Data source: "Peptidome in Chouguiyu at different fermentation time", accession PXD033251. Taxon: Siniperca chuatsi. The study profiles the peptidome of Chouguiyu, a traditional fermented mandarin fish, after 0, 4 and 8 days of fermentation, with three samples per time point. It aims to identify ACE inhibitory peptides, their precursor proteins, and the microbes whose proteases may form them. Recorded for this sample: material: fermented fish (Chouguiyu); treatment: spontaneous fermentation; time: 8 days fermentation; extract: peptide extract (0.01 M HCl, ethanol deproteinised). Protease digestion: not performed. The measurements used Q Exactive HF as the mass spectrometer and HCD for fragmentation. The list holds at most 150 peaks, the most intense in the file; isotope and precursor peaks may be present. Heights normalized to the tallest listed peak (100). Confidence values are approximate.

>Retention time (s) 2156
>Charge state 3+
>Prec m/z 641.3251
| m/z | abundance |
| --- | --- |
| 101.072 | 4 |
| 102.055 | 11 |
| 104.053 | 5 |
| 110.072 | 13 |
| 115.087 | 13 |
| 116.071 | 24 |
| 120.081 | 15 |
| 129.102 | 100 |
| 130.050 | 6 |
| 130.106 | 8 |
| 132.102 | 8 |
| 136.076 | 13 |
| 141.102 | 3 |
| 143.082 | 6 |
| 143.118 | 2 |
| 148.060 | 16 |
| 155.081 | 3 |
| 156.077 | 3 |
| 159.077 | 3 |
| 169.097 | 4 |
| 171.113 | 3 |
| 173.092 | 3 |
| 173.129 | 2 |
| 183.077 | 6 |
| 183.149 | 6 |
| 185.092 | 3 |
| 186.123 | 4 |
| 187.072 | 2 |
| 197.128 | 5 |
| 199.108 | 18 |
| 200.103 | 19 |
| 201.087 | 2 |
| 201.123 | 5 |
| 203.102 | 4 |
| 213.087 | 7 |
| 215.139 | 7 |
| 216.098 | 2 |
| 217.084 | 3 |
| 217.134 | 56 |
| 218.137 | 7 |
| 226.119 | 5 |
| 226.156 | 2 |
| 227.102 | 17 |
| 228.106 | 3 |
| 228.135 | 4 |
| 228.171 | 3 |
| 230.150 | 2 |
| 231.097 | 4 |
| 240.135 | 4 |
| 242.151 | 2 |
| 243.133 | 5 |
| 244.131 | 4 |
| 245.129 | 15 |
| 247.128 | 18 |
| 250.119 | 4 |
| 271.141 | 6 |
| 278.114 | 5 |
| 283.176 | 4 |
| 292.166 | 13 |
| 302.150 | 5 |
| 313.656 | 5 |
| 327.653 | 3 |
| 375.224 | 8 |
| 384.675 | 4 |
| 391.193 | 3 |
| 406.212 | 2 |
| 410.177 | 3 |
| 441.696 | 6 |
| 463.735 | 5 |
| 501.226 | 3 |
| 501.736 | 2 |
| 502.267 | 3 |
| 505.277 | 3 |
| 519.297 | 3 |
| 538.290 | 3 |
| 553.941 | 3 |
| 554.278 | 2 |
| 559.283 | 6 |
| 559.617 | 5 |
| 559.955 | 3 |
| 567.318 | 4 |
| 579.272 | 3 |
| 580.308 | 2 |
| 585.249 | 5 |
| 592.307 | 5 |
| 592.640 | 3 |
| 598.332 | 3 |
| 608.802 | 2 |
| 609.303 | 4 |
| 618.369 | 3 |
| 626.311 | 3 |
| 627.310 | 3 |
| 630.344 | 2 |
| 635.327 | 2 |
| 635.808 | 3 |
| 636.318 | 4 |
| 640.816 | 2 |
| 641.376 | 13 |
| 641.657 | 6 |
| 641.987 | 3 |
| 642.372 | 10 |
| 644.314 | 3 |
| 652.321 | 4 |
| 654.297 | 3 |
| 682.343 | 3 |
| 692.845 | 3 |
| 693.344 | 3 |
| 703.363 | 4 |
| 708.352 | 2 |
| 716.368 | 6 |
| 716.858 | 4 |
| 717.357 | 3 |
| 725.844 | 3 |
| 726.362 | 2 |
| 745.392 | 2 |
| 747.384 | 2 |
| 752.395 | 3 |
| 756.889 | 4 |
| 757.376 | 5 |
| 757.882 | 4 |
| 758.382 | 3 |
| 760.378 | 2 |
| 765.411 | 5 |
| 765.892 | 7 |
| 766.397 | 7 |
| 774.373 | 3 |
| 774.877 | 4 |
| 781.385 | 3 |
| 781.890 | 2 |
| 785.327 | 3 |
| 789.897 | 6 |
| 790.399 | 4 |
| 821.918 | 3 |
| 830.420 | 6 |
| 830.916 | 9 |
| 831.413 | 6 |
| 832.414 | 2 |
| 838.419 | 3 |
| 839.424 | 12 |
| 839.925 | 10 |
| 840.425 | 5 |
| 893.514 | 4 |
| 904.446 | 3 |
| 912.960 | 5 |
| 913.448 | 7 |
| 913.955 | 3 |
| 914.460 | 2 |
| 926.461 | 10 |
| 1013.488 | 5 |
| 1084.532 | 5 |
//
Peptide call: PFGNTHNNFKLNYKVE - secure
Formula: C88H128N24O25 | Calculated mass: 1920.9482 Da | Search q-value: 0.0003 | From protein: creatine kinase (C7ASM1) | Location: 2-17
Explained peaks: 102.055 immonium E, 110.072 immonium H, 120.081 immonium F, 130.050 y1-H2O, 136.076 immonium Y, 148.060 y1, 217.134 a2, 218.137 a2 isotope, 245.129 b2, 247.128 y2, 302.150 b3, 327.653 b6 2+, 375.224 y3, 384.675 b7 2+, 406.212 int(NYK), 410.177 int(GNTH), 441.696 b8 2+, 505.277 int(NYKV), 538.290 y4, 579.272 b10 2+, 635.327 parent-H2O 3+, 652.321 y5, 654.297 b6, 692.845 b12 2+, 693.344 b12 2+ isotope, 703.363 y11 2+, 765.411 y6, 774.373 b13 2+, 774.877 b13 2+ isotope, 830.420 y14-H2O 2+, 830.916 y14-NH3 2+, 831.413 y14-NH3 2+ isotope, 838.419 b14 2+, 839.424 y14 2+, 839.925 y14 2+ isotope, 840.425 y14 2+ 2nd isotope, 893.514 y7, 904.446 y15-NH3 2+, 912.960 y15 2+